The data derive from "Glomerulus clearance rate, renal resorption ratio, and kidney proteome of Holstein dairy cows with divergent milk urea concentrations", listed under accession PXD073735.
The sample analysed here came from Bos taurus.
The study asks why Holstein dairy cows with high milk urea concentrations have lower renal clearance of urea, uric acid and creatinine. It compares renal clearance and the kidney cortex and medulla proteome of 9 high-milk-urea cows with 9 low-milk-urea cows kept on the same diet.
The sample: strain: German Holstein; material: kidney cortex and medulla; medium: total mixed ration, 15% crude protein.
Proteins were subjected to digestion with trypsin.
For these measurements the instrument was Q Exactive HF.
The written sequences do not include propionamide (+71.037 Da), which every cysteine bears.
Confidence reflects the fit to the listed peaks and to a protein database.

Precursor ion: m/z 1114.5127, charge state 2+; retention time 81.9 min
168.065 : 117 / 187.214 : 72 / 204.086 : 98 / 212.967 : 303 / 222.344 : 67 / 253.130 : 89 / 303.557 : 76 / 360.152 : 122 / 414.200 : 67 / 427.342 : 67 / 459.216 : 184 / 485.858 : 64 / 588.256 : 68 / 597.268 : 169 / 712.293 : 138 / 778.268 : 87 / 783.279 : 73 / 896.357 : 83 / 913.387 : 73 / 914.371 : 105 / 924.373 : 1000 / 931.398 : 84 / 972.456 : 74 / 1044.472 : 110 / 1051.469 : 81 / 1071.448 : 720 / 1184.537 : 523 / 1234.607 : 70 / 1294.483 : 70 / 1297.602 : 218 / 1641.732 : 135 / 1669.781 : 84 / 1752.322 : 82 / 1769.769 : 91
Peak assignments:
y4	597.268
y5	712.293
y7	924.373
y8	1071.448
y9	1184.537
y10	1297.602
y14	1769.769
b4	360.152
b5	459.216
b6	588.256
b9	931.398
b10	1044.472
b9-H2O	913.387
b9-NH3	914.371
PDDCEF internal	778.268
Plausible peptides:
- TSGNVEDDLIIFPDDCEFK [90%]
Chemical formula: C97H146N22O36S
Precursor error: +5.3 ppm
Cleavages seen: 9 of 18